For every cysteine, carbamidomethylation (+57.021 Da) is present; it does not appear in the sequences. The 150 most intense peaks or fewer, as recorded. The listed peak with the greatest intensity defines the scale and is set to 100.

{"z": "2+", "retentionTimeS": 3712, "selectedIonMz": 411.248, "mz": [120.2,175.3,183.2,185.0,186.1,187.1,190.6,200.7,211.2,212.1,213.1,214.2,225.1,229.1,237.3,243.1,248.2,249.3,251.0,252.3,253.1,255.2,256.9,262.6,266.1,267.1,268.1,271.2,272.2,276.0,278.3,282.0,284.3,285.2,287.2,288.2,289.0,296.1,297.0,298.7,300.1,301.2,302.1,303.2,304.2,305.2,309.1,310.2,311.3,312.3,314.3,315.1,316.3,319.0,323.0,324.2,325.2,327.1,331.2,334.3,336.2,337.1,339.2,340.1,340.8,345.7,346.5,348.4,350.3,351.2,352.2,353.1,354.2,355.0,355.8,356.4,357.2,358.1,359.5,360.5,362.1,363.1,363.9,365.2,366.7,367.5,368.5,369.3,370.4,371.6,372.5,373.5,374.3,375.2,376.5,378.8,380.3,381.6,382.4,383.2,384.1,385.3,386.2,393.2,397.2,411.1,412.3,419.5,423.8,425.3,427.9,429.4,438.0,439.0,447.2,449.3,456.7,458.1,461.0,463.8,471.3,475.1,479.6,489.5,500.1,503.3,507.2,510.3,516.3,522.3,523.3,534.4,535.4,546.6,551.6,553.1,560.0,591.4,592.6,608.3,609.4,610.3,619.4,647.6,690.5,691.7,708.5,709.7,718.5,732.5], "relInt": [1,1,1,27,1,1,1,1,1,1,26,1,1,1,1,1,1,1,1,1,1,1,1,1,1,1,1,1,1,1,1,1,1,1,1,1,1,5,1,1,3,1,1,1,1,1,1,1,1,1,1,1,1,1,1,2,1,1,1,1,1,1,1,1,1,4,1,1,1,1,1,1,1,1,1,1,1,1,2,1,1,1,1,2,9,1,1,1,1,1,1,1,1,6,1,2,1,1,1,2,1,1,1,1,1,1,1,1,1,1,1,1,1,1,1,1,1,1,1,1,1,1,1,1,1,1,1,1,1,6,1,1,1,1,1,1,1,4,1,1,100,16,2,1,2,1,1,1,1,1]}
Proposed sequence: LVSFSLR
Posterior probability: 0.99
Not ruled out: n/a
Chemical formula: C38H64N10O10
Share of listed intensity explained: 69%
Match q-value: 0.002
Protein: Vitelline membrane outer layer protein 1 (VMO1, P41366)
Location: 104-110
Neutral mass: 820.481 Da
Cleavage: one end was not made by the enzyme
Peak annotations: 375.2 y3 | 522.3 y4 | 609.4 y5 | 213.1 b2 | 300.1 b3 | 591.4 y5-H2O | 296.1 y5-H2O²⁺ | 690.5 y6-H2O | 345.7 y6-H2O²⁺ | 185.0 a2 | 523.3 y4 13C | 592.6 y5-H2O 13C | 610.3 y5 13C | 691.7 y6-H2O 13C

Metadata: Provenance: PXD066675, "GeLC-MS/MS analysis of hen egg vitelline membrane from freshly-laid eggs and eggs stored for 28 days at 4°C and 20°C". The sample under study is from Gallus gallus. The sample: strain: Lohmann Tradition laying hens; material: egg vitelline membrane; time: 28 days storage; treatment: storage at 4 °C. Protease used: trypsin. MS used: LTQ Orbitrap Velos. Expect fragment mass errors of up to 0.5 m/z.